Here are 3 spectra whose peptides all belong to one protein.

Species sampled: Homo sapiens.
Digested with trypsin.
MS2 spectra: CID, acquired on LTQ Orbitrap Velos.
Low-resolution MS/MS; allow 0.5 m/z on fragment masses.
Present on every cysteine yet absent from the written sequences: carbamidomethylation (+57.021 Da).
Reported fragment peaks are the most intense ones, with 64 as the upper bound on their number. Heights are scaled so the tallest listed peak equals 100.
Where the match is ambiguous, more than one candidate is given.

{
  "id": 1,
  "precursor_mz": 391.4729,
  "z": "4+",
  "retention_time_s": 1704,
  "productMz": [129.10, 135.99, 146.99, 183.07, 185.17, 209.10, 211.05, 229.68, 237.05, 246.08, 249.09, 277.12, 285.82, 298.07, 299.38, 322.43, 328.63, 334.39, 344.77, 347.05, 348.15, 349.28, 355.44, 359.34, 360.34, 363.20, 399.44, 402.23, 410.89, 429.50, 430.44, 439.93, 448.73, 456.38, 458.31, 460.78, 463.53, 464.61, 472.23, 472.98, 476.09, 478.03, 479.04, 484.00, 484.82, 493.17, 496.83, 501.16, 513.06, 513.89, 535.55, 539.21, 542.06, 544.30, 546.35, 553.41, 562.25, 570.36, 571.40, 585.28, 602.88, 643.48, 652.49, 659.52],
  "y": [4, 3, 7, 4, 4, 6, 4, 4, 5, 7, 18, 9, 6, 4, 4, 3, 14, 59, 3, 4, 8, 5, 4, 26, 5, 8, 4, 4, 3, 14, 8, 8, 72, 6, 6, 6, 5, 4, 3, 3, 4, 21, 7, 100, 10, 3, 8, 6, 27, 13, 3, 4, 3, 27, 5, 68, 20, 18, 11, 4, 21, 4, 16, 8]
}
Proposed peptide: LYREYKDHVLVK (secure, 99%)
Labelled peaks:
484.00 → y11+++
553.41 → b8++
544.30 → b4-H2O+ or b8-H2O++
359.34 → y3+
602.88 → b9++
562.25 → b4+
249.09 → a2+
277.12 → b2+
439.93 → b10+++
146.99 → y1+
246.08 → y2+
458.31 → y4+
360.34 → y3+ M+1
135.99 → imm. Y

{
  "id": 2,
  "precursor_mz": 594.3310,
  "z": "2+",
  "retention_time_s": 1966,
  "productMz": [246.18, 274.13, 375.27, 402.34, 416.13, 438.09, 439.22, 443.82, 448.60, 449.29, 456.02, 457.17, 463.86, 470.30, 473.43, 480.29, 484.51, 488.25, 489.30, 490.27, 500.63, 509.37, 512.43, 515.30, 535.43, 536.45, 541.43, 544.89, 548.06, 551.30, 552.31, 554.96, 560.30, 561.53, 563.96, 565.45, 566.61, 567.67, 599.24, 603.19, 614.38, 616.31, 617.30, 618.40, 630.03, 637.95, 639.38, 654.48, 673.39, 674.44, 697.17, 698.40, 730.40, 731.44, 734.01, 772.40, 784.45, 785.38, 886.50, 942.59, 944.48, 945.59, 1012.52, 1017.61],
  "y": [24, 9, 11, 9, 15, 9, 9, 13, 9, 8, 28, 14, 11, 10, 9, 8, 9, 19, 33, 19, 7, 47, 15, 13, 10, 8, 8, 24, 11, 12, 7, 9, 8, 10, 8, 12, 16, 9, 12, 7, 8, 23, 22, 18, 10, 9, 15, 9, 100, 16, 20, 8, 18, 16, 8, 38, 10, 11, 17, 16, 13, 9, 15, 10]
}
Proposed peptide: VAMNVGKLEAR (secure, 99%)
Labelled peaks:
673.39 → y6+
509.37 → y9++
772.40 → y7+
246.18 → y2+
544.89 → y10++
616.31 → y5+
488.25 → y4+
886.50 → y8+
674.44 → y6+ M+1
942.59 → b9+
416.13 → b4+
515.30 → b5+
443.82 → y8++
375.27 → y3+
1017.61 → y9+
470.30 → y4-H2O+
274.13 → a3+

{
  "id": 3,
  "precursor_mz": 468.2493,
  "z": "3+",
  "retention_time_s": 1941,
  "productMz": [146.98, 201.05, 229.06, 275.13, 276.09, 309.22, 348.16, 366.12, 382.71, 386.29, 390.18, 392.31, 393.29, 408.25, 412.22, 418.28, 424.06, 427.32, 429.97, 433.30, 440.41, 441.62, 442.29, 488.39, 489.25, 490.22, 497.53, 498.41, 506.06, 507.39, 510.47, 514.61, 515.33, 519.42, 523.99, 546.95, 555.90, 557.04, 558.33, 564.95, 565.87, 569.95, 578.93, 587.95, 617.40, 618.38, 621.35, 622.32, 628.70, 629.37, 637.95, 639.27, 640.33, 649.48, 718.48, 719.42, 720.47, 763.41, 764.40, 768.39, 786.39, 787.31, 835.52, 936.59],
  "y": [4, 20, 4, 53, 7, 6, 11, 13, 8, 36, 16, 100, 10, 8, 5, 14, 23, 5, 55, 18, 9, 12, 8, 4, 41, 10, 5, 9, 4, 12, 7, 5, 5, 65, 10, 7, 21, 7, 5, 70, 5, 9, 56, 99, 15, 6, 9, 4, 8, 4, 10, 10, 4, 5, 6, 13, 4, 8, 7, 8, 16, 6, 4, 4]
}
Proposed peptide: DLHTTAFKVDAGK (secure, 99%)
Labelled peaks:
392.31 → y11+++
587.95 → y11++
564.95 → b10++
519.42 → y10++
578.93 → y11-H2O++
429.97 → y12+++
275.13 → y3+
489.25 → y5+
555.90 → b10-H2O++
390.18 → y4+
786.39 → b7+
617.40 → y6+
418.28 → y8++
366.12 → b3+
507.39 → b9++
348.16 → b3-H2O+
490.22 → y5+ M+1
639.27 → b6+
498.41 → b9-H2O++
382.71 → y7++
768.39 → b7-H2O+
628.70 → b12++
787.31 → b7+ M+1
309.22 → y6++
618.38 → y6+ M+1
835.52 → y8+
936.59 → y9+
640.33 → b6+ M+1
146.98 → y1+
229.06 → b2+

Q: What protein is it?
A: General transcription factor 3C polypeptide 1 (GTF3C1, Q12789).